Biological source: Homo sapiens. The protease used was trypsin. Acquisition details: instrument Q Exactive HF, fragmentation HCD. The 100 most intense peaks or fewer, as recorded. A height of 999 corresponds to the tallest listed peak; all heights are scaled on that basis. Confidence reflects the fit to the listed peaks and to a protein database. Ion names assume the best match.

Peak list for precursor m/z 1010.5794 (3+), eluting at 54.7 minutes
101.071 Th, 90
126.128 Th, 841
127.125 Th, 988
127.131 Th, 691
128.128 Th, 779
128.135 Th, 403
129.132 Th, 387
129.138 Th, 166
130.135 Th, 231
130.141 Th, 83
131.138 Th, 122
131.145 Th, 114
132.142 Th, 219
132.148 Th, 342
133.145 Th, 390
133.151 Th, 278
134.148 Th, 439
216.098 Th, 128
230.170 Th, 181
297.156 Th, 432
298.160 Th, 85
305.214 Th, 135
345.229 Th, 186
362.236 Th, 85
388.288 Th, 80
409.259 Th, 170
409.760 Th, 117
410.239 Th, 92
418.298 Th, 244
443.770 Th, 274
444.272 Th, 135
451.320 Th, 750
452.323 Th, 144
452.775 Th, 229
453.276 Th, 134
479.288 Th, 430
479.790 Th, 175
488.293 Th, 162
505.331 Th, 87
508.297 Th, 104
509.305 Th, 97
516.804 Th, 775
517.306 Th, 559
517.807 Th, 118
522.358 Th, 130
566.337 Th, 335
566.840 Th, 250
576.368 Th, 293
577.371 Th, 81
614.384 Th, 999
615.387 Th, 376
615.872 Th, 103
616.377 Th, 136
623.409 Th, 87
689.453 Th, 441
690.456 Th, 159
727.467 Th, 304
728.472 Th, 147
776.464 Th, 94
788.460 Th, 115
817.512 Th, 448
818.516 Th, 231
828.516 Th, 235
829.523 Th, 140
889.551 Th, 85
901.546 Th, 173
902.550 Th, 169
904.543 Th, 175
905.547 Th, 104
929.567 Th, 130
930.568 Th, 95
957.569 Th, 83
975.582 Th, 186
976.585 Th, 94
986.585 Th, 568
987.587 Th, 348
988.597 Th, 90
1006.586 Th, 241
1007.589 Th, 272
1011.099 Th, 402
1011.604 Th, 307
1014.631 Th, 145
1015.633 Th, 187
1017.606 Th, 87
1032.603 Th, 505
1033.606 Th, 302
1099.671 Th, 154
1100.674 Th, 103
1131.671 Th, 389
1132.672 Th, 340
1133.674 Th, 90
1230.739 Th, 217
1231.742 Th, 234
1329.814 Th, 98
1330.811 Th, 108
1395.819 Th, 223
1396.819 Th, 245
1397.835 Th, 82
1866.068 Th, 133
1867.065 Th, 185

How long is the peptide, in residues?
Peptide length = 24 residues.

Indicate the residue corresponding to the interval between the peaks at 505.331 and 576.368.
Peak-to-peak difference 71.037; matches alanine (A), residue mass 71.037.

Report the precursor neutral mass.
3028.716 Da [(m/z − 1.00728) × 3].

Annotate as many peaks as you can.
imm Q (101.071), reporter (126.128), reporter (127.125), reporter (127.131), reporter (128.128), reporter (128.135), reporter (129.132), reporter (129.138), reporter (130.135), reporter (130.141), reporter (131.138), reporter (131.145), reporter (132.142), reporter (132.148), reporter (133.145), reporter (133.151), reporter (134.148), internal QS (216.098), internal PAQ (297.156), internal PAQ 13C (298.160), intact tag (305.214), internal PAQL (410.239), b1+ (418.298), y1+ (451.320), y1+ 13C (452.323), b2+ (505.331), b3+ (576.368), b3+ 13C (577.371), y2+ (614.384), y2+ 13C (615.387), b4+ (689.453), b4+ 13C (690.456), y3+ (727.467), y3+ 13C (728.472), b5+ (817.512), b5+ 13C (818.516), y4+ (828.516), y4+ 13C (829.523), b6+ (904.543), b6+ 13C (905.547), y5+ (929.567), y5+ 13C (930.568), b7-H2O+ (957.569), b7+ (975.582), b7+ 13C (976.585), y6+ (986.585), y6+ 13C (987.587), y6+ 13C2 (988.597), b8+ (1032.603), b8+ 13C (1033.606), y7+ (1099.671), y7+ 13C (1100.674), b9+ (1131.671), b9+ 13C (1132.672), b9+ 13C2 (1133.674), b10+ (1230.739), b10+ 13C (1231.742), b11+ (1329.814), b11+ 13C (1330.811), y10+ (1395.819), y10+ 13C (1396.819)

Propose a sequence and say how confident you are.
#1 [TMTpro]-ISALQSAGVVVSMSPAQLGTTIYK[TMTpro] | 0.99
Probably mixed in: [TMTpro]-GFGPLLQFAYTAK[TMTpro] [z=2] - b2+ (509.305), y2+ (522.358), y3+ (623.409), b5+ (776.464), b6+ (889.551), b7+ (1017.606)